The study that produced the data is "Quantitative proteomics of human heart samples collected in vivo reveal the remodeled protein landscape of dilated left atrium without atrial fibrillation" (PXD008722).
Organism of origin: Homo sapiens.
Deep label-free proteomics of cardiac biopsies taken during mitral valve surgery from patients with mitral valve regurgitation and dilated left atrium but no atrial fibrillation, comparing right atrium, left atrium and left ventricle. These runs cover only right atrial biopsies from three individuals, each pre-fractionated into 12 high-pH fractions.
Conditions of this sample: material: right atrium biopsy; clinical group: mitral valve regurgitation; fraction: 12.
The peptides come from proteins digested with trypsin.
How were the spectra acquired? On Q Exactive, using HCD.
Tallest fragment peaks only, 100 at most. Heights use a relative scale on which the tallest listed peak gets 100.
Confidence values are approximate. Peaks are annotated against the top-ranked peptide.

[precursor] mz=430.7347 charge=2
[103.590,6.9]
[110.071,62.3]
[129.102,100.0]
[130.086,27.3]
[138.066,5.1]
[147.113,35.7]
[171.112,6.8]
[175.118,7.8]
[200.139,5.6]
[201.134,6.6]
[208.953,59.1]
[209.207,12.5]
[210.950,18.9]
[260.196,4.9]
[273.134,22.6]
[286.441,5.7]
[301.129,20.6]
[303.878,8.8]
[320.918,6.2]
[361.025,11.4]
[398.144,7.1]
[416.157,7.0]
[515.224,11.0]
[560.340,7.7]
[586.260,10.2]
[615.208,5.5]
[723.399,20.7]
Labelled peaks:
mz,ion
147.113,y1 +K
560.340,y5
723.399,y6 +Y
301.129,b2 +HY
416.157,b3 +D
515.224,b4 +V
586.260,b5 +A
129.102,y1-H2O
130.086,y1-NH3
398.144,b3-H2O
273.134,a2
171.112,int VA
200.139,int AK
110.071,Imm-H
Proposed sequence: HYDVAKK [99%]
Intensity explained: 68%; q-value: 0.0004; From protein: PDZ domain-containing protein GIPC2 (GIPC2, Q8TF65); Location: 175-181; Precursor neutral mass: 859.455 Da; Stretches of unproven order: none